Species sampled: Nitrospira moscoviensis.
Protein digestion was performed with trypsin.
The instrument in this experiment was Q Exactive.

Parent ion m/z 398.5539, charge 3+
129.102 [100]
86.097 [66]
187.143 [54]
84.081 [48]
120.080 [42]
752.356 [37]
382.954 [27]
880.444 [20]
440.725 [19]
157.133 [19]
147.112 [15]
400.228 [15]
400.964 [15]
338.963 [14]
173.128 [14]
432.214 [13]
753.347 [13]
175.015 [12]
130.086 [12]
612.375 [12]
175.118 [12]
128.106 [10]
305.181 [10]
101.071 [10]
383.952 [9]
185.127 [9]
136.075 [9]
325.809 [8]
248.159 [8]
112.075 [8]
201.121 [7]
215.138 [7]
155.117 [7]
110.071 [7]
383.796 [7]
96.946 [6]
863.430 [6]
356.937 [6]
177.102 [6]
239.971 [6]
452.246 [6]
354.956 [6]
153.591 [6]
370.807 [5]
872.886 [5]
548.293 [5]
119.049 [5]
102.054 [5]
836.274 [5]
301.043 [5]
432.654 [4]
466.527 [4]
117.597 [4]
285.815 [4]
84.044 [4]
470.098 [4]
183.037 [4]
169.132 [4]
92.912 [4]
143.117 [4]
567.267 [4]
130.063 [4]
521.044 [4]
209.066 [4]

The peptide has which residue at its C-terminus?
Residue: lysine (K).

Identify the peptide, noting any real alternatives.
{"VTIKGENFGTK": 0.99}

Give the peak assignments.
y1 147.112
y2 248.159
y3 305.181
y4 452.246
y7 752.356
y8 880.444
y8++ 440.725
b2 201.121
y1-H2O 129.102
y1-NH3 130.086
y8-NH3++ 432.214
a2 173.128
immonium E-H2O 84.044
immonium K-NH3 84.081
immonium L/I 86.097
immonium E 102.054
immonium F 120.080

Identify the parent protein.
IPT/TIG domain-containing protein (NITMOv2_1097, A0A0K2G998), residues 88 to 98.

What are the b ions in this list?
b2.

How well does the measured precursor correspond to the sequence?
Theoretical m/z = 398.5557, thus error = -4.4 ppm.